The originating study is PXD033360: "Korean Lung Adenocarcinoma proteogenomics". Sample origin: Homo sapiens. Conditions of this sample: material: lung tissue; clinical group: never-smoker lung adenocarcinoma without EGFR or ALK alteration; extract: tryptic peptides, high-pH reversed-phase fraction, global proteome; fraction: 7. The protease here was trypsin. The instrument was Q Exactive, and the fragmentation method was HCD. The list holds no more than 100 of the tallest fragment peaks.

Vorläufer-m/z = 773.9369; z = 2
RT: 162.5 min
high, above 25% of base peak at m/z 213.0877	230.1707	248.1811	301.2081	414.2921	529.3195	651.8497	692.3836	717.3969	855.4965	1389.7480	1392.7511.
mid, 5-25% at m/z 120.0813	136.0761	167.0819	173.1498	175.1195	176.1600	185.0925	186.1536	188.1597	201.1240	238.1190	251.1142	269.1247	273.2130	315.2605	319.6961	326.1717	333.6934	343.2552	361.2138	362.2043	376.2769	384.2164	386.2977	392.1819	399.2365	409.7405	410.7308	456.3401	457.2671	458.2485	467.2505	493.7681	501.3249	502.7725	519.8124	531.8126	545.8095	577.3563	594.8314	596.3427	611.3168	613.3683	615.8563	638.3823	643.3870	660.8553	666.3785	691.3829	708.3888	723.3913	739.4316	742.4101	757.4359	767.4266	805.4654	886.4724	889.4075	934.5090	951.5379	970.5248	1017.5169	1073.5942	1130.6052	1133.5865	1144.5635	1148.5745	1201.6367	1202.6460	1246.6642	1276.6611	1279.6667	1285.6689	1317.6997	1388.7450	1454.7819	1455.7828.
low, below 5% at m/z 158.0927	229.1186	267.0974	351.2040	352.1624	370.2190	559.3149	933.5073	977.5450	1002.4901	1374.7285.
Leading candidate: [TMT6plex]-AIYDIERPDLI
Confidence: 0.99
Elemental formula: C68[13C]4H116N15[15N]O21
Backbone bonds with an ion: 9 of 10
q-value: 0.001
Protein match: Actin-binding LIM protein 1 (ABLIM1, O14639)
Organism: Homo sapiens
Observed mass: 1545.859 Da
Peptide ends: one end was not made by the enzyme
Peak labels: 230.1707 whole tag; 692.3836 b4; 651.8497 b9^2+; 301.2081 b1; 855.4965 y7; 414.2921 b2; 273.2130 a1; 1133.5865 y9; 805.4654 b5; 545.8095 b7^2+; 934.5090 b6; 136.0761 imm. Y; 613.3683 y5; 1246.6642 y10; 742.4101 y6; 326.1717 internal PDL; 1073.5942 b7-NH3; 386.2977 a2; 577.3563 b3; 457.2671 y4; 392.1819 internal IYD; 970.5248 y8; 708.3888 b10^2+; 596.3427 y5-NH3; 399.2365 internal IER; 1285.6689 b9-NH3